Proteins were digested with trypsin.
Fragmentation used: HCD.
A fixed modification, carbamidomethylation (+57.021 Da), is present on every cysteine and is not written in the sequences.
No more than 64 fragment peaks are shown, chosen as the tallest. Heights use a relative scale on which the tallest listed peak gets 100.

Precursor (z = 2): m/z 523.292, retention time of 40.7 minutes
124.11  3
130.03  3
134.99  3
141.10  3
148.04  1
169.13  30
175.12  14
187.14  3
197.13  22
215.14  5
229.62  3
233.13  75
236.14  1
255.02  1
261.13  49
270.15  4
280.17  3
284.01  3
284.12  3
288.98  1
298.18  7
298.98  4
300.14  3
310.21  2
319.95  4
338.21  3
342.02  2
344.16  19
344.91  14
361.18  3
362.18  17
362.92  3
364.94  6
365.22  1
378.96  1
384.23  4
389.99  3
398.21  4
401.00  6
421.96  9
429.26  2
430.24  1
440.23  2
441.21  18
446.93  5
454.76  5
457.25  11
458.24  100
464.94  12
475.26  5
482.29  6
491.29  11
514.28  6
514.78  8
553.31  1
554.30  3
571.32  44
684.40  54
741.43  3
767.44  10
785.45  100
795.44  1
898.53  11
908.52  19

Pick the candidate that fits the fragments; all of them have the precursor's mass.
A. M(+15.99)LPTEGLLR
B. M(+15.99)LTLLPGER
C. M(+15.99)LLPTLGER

M(+15.99)LTLLPGER (B). Matched b and y ions per candidate: 4 for A, 11 for B and 5 for C.

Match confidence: 0.99
Peak assignments: 785.45 is y7 | 458.24 is y4 | 233.13 is a2 | 684.40 is y6 | 261.13 is b2 | 571.32 is y5 | 197.13 is b2-CH4SO | 344.16 is b3-H2O | 441.21 is y4-NH3 | 362.18 is b3 | 175.12 is y1 | 457.25 is b4-H2O | 898.53 is y8 | 491.29 is p-CH4SO 2+ | 767.44 is y7-H2O | 514.78 is p-H2O 2+ isotope | 298.18 is b3-CH4SO | 514.28 is p-H2O 2+ | 475.26 is b4 | 215.14 is internal-LT | 384.23 is y7-H2O 2+ | 284.12 is internal-PGE | 554.30 is y5-NH3 | 229.62 is y4 2+ | 361.18 is y3 | 187.14 is internal-LT-CO | 440.23 is y4-H2O | 553.31 is y5-H2O